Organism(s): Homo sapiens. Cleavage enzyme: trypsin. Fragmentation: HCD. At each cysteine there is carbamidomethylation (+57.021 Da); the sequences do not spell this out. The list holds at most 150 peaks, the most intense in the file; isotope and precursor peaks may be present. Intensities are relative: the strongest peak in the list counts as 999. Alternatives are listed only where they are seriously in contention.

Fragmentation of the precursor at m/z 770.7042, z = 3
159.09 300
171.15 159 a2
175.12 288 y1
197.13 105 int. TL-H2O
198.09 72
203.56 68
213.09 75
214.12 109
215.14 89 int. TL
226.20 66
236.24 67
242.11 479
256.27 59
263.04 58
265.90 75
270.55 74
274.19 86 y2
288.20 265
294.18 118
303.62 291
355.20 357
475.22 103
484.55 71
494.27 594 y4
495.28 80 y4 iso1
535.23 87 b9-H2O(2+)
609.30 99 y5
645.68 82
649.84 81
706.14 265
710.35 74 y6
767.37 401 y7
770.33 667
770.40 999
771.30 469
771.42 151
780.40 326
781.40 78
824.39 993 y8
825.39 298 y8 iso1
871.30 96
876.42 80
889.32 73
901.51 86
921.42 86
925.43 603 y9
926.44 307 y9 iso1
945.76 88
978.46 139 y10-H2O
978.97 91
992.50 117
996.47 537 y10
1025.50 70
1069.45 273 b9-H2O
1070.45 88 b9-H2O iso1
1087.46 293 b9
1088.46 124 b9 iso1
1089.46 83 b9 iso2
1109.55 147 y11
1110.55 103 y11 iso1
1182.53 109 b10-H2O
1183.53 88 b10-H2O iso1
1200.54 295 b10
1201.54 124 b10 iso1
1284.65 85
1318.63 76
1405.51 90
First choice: VVCFNHDNTLLATGGTDGYVR selected as M+1 - probable
PTMs: only the fixed ones; Intensity explained: 49%; Bonds covered: 11 of 20; Taxon: Homo sapiens; Neutral mass: 2309.091 Da (M+1 peak)